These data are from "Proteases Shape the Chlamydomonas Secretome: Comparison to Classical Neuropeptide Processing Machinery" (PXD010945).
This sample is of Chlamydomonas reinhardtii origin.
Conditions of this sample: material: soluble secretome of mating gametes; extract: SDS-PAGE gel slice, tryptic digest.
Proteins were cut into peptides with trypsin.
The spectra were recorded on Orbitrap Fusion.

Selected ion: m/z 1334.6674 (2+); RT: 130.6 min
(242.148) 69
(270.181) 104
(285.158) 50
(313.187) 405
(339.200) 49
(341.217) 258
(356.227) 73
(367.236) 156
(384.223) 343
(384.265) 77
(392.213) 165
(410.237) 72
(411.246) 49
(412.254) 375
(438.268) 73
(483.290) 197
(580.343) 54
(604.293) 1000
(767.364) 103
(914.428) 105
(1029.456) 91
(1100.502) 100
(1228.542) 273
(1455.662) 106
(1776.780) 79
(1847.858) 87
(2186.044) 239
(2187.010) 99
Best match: AVVAAAPAGLASSFNLGAADFYPDTSGK (prob. 0.99)
Elemental formula: C120H182N30O39
Monoisotopic mass: 2667.3180 Da
Organism: Chlamydomonas reinhardtii
Observed mass: 2667.320 Da
Order not fixed by the main ion series: A1-V3, A8-L10, S12-F14, N15-L16, G17-A18, P23-D24, T25-K28
Annotated peaks:
(242.148) 69 (internal-VAA)
(270.181) 104 (b3)
(285.158) 50 (internal-NLG)
(313.187) 405 (internal-VAAA)
(339.200) 49 (internal-PAGL)
(341.217) 258 (b4)
(356.227) 73 (?)
(367.236) 156 (?)
(384.223) 343 (?)
(384.265) 77 (?)
(392.213) 165 (y4)
(410.237) 72 (internal-PAGLA)
(411.246) 49 (?)
(412.254) 375 (b5)
(438.268) 73 (?)
(483.290) 197 (b6)
(580.343) 54 (b7)
(604.293) 1000 (y6)
(767.364) 103 (y7)
(914.428) 105 (y8)
(1029.456) 91 (y9)
(1100.502) 100 (y10)
(1228.542) 273 (y12)
(1455.662) 106 (y14)
(1776.780) 79 (y17)
(1847.858) 87 (y18)
(2186.044) 239 (y22)
(2187.010) 99 (?)